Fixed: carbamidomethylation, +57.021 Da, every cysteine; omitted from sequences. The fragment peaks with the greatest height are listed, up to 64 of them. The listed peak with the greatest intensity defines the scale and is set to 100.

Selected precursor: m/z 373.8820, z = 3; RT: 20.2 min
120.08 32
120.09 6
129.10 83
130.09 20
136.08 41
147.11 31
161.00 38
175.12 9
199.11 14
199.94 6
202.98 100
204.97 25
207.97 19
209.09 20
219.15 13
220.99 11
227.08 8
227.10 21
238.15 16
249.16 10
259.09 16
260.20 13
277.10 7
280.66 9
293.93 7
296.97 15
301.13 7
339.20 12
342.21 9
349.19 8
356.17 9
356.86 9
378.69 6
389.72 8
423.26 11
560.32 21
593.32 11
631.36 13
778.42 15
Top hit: NKVFAHYLK (99%)
Modifications: none; Molecular formula: C54H82N14O12; Precursor mass error: +0.5 ppm; Intensity explained: 45%; Backbone bonds with an ion: 6 of 8; Residues the ladder does not order: N1-V3
Peak identities: 147.11 y1, 260.20 y2, 423.26 y3, 631.36 y5, 778.42 y6, 389.72 y6(2+), 342.21 b3, 560.32 b5, 280.66 b5(2+), 349.19 b6(2+), 129.10 y1-H2O, 130.09 y1-NH3, 356.17 int FAH, 120.08 imm F, 136.08 imm Y

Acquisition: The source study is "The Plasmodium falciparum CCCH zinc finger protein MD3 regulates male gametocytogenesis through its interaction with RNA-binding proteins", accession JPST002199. Conditions of this sample: organism: Plasmodium falciparum. The proteins were cleaved with trypsin. Fragment ions were generated by HCD.